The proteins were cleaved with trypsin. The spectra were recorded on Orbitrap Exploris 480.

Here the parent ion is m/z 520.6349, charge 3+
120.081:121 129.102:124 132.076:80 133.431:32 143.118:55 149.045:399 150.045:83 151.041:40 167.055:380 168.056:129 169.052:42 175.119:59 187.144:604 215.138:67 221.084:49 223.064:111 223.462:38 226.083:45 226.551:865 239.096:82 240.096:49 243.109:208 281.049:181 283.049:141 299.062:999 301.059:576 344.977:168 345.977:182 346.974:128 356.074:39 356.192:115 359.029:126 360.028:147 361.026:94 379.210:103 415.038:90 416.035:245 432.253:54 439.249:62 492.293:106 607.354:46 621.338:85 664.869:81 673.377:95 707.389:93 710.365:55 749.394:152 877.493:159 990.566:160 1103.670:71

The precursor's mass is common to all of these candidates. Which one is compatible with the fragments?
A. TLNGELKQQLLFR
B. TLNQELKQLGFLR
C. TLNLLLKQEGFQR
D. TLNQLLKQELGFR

Chosen: D (TLNQLLKQELGFR). Totals of matched b and y ions: 3 for A, 5 for B, 3 for C and 11 for D.

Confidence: 0.99
What each peak is: 175.119 is y1 +R, 379.210 is y3 +GF, 492.293 is y4 +L, 621.338 is y5 +E, 749.394 is y6 +Q, 877.493 is y7 +K, 439.249 is y7^2, 990.566 is y8 +L, 1103.670 is y9 +L, 673.377 is y11^2 +NQ, 215.138 is b2 +TL, 607.354 is y10-H2O^2, 664.869 is y11-NH3^2, 187.144 is a2, 356.192 is internal-LNQ, 120.081 is Imm-F